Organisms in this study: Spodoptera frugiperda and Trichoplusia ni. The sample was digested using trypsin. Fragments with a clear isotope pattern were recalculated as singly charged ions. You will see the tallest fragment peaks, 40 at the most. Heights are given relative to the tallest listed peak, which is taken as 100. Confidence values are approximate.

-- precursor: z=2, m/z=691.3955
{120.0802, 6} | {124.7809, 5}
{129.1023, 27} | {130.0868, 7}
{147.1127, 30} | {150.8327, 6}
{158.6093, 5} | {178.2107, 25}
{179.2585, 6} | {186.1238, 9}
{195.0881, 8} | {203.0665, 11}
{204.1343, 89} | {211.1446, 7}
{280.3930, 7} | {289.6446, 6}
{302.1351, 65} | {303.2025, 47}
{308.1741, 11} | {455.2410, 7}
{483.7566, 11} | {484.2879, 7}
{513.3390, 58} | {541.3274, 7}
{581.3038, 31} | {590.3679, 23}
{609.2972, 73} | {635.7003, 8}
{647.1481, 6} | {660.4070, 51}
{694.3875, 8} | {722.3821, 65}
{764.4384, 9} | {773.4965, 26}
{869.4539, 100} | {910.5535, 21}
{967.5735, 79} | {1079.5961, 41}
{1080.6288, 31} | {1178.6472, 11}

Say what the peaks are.
- y1, 147.1127
- y2, 204.1343
- y3, 303.2025
- y5, 513.3390
- y6, 660.4070
- y7, 773.4965
- y8, 910.5535
- y9, 967.5735
- y9++, 484.2879
- y11++, 590.3679
- b2, 203.0665
- b3, 302.1351
- b6, 609.2972
- b7, 722.3821
- b8, 869.4539
- b9++, 483.7566
- b10, 1079.5961
- b11, 1178.6472
- y1-H2O, 129.1023
- y1-NH3, 130.0868
- y2-H2O, 186.1238
- a6, 581.3038
- a7, 694.3875
- int GH, 195.0881
- int PL, 211.1446
- int LGH, 308.1741
- int GHIF, 455.2410
- immonium F, 120.0802

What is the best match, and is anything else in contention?
SDVLGHIFPLVGK [99%]